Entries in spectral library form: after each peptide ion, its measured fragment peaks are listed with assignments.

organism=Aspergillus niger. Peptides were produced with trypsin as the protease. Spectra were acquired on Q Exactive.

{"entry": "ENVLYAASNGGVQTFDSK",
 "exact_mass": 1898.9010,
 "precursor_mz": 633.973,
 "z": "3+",
 "peaks": {"136.0754": [999, "immonium Y"],"142.0681": 244,"147.1121": [250, "y1"],"155.0809": 146,"171.0217": 154,"173.1285": 155,"177.0540": 491,"183.1128": 139,"184.0723": 305,"185.0914": 132,"199.0706": 179,"199.1802": 332,"201.1231": 279,"202.0820": 131,"203.1171": 135,"207.1121": 242,"211.1075": 151,"212.1023": 169,"213.1590": 133,"214.1186": [156, "internal-GGV"],"226.0819": [418, "b2-H2O"],"228.1333": 213,"229.1175": 134,"234.1439": [907, "y2"],"235.1069": 324,"235.1442": 167,"237.0533": 677,"239.0838": 142,"244.0918": [757, "b2"],"249.1592": 274,"256.1106": 408,"261.1544": 148,"263.1019": 139,"263.1372": 139,"267.0788": 556,"268.1640": 280,"277.1538": 203,"280.1284": 225,"284.1052": 779,"297.1549": 425,"299.0963": 260,"325.1494": [514, "b3-H2O"],"331.1610": [124, "y3-H2O"],"343.1604": [464, "b3"],"348.1920": [141, "internal-LYA"],"349.1696": [423, "y3"],"350.1354": [334, "internal-FDS"],"351.0844": 583,"352.1663": 359,"369.0957": 278,"380.1589": 240,"397.1865": 173,"411.2242": 125,"438.2333": [253, "b4-H2O"],"474.1969": 159,"496.2430": [294, "y4"],"597.2866": [501, "y5"],"690.3235": 193,"707.3286": [205, "y6-H2O"],"708.3172": [529, "y6-NH3"],"725.3425": [266, "y6"],"881.4254": [171, "y8"],"938.4596": [263, "y9"],"1039.5161": 176}}
Assignment confidence: 99%